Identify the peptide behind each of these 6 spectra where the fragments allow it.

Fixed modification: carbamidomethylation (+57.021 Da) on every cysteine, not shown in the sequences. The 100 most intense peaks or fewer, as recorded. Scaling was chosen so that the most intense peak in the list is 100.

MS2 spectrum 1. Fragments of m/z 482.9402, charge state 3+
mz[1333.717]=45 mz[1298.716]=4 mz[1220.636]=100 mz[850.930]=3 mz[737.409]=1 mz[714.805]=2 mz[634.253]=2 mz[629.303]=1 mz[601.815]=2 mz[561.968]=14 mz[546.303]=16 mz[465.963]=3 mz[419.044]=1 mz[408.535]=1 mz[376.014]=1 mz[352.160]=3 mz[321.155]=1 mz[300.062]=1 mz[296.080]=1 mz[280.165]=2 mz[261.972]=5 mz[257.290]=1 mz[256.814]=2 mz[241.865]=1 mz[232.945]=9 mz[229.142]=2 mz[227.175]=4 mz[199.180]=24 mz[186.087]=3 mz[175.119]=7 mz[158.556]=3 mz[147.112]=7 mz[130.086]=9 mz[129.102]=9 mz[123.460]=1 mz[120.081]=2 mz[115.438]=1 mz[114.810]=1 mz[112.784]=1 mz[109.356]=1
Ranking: no reliable match

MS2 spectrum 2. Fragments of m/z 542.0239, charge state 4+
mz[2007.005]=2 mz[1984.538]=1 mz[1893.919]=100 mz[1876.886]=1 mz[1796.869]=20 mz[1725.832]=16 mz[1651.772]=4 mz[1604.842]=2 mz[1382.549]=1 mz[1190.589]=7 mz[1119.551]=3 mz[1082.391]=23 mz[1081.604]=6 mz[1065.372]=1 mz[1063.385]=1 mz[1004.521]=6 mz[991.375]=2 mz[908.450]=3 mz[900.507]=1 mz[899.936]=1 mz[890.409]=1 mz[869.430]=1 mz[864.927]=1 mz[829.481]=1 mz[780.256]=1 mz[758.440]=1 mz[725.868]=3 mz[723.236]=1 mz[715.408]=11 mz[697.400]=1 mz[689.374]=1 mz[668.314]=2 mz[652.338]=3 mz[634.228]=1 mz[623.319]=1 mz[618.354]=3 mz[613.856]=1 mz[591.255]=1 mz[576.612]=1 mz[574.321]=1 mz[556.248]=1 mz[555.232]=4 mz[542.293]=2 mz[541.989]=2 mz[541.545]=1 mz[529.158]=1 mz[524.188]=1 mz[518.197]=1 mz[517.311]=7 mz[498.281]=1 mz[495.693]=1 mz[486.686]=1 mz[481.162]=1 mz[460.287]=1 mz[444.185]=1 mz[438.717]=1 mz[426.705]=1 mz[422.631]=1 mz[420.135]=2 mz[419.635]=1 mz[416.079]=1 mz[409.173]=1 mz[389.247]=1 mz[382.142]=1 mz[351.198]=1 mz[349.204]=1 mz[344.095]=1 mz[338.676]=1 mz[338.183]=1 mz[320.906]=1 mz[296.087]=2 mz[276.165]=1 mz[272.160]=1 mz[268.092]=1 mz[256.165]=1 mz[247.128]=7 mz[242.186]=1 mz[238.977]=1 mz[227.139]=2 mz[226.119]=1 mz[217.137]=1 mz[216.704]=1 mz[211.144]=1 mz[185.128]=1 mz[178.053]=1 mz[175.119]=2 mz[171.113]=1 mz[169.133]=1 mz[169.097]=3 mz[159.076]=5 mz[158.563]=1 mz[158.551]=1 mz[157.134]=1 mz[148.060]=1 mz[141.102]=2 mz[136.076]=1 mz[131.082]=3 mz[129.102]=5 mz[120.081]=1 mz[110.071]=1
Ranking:
- SALPAGW[Dioxidation]FIADKSGAGERGSR 0.85
- something else 0.15
Modifications: dioxidation on W7; Bonds covered: 11 of 20
Fragment ions: immonium F = 120.081, a2 = 131.082, PA-CO internal = 141.102, AL-CO internal = 157.134, b2 = 159.076, PA internal = 169.097, y1 = 175.119, AL internal = 185.128, LP internal = 211.144, PAG internal = 226.119, b3 = 272.160, y9++ = 438.717, PAGW[Dioxidation] internal = 444.185, PAGW[Dioxidation]F internal = 591.255, y13++ = 652.338, y14++ = 725.868, y10 = 1004.521, y11 = 1119.551, y12 = 1190.589, y15-NH3 = 1651.772, y16 = 1725.832, y17 = 1796.869, y18-NH3 = 1876.886, y18 = 1893.919, y19 = 2007.005

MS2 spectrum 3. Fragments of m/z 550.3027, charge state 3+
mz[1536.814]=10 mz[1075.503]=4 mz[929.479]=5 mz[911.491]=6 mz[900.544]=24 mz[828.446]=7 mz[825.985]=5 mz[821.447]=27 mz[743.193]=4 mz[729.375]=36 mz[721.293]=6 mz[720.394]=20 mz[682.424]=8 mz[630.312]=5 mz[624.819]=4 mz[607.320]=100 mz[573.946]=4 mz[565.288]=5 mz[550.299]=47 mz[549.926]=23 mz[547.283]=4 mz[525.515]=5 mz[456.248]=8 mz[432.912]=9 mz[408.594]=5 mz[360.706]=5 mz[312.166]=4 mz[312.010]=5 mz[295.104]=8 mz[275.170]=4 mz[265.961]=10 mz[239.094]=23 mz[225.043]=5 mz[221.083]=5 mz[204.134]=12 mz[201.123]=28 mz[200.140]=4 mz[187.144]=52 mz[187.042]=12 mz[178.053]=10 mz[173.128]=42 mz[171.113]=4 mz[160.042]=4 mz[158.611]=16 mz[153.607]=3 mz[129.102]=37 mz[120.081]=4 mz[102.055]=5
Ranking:
- VAKDLSDVTLGQFAGK 0.90
Modifications: none; Bonds covered: 7 of 15
Fragment ions: immonium F = 120.081, y1-H2O = 129.102, b2 = 171.113, y2 = 204.134, y3 = 275.170, y7++ = 360.706, b9-H2O++ = 456.248, parent+++ = 550.299, y6 = 607.320, y7 = 720.394, b7 = 729.375, y8 = 821.447, b8 = 828.446, b9-H2O = 911.491, b9 = 929.479

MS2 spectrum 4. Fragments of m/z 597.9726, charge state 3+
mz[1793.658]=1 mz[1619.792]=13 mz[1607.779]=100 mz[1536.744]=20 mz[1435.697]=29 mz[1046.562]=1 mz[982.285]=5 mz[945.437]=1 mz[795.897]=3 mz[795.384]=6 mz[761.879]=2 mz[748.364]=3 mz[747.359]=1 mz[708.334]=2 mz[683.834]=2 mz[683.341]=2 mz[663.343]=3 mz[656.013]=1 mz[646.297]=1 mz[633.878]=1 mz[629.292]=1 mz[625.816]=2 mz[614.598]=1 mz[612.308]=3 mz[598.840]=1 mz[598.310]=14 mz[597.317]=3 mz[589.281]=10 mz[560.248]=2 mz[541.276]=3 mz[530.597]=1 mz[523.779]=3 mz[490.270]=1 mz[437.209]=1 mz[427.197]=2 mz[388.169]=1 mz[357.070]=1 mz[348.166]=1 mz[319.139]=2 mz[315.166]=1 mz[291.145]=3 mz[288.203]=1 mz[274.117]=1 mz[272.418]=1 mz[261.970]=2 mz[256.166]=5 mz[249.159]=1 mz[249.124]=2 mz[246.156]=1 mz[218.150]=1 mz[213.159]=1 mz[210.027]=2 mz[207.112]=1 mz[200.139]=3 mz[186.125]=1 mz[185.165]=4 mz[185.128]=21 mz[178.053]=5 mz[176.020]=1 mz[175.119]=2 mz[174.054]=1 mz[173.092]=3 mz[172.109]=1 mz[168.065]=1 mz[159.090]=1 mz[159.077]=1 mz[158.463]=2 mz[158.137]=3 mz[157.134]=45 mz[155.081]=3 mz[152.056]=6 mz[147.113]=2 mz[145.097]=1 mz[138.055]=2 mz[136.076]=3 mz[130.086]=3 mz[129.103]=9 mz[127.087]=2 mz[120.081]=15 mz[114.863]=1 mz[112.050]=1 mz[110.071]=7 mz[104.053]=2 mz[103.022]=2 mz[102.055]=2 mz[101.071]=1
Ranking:
- AIATPDRAAFDQW[Dioxidation]VAK 0.40
- something else 0.60
Fragment ions: immonium Q = 101.071, immonium F = 120.081, y1-H2O = 129.103, y1-NH3 = 130.086, AT-CO internal = 145.097, y1 = 147.113, AT-H2O internal = 155.081, a2 = 157.134, a2 M+1 = 158.137, immonium W = 159.090, AT internal = 173.092, b2 = 185.128, y2-H2O = 200.139, y2 = 218.150, b3 = 256.166, y10++ = 612.308, y5 = 663.343, y14-H2O++ = 795.384, y12 = 1435.697, y13 = 1536.744, y14 = 1607.779

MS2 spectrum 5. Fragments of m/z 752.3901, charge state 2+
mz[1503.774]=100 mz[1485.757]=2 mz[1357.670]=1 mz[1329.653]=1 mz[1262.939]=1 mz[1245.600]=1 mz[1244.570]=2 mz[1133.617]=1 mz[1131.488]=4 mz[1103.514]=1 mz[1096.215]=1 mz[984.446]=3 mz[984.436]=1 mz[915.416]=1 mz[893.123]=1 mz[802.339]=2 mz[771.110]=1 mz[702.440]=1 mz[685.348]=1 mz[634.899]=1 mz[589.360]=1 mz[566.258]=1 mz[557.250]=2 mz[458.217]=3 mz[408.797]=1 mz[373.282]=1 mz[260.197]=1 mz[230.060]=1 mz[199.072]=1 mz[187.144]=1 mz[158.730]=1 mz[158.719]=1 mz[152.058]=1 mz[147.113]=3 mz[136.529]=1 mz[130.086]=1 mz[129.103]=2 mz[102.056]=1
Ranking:
- M[Oxidation]QLNST[Dehydrated]EISELIK 0.10
- M[Oxidation]QLNS[Dehydrated]TEISELIK 0.10
- M[Oxidation]QLNSTE[Dehydrated]ISELIK 0.10
- something else 0.70
Same sequence; the site is what is uncertain.
Fragment ions, assuming the first: immonium E = 102.056, y1-H2O = 129.103, y1-NH3 = 130.086, y1 = 147.113, y2 = 260.197, y3 = 373.282, y5 = 589.360, y6 = 702.440, b7 = 802.339, b8 = 915.416, b9-H2O = 984.446, b10 = 1131.488, b11 = 1244.570, b12 = 1357.670, parent = 1503.774

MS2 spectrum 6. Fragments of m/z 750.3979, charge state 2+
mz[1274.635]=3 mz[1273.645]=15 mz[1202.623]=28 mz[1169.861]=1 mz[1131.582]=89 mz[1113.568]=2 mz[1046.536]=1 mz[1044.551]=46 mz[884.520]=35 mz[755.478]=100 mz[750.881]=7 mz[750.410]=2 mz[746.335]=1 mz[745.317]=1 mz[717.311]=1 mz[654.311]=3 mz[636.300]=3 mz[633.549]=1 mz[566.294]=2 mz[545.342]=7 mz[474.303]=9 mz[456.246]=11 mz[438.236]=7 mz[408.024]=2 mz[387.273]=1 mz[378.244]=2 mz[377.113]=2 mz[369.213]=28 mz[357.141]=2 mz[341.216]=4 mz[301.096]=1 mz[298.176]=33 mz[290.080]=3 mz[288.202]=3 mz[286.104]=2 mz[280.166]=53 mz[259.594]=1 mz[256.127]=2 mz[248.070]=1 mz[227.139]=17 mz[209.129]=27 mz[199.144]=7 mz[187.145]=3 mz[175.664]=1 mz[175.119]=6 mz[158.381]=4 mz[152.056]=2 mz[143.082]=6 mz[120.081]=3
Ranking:
- LLNDTD[Dehydrated]MAIIDKR 0.20
- LLNDT[Dehydrated]DMAIIDKR 0.15
- something else 0.65
Same sequence; the site is what is uncertain.
Fragment ions, assuming the first: y1 = 175.119, b3 = 341.216, b4-H2O = 438.236, b4 = 456.246, b6-H2O = 636.300, b6 = 654.311, y9 = 1044.551

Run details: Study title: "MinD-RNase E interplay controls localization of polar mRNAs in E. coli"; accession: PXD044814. Species of origin: Escherichia coli. The study asks which proteins localize E. coli mRNAs to the cell poles. Polar transcripts tagged with MS2 binding sites, or an untagged binding-site control, were expressed in a minicell-producing strain. Proteins bound to MS2-GFP were pulled down from purified minicells with anti-GFP and identified by LC-MS/MS. Digested with trypsin. Instrument: Q Exactive Plus. Peaks come from MaxQuant's processed lists, in which most multiply charged fragments are given as 1+.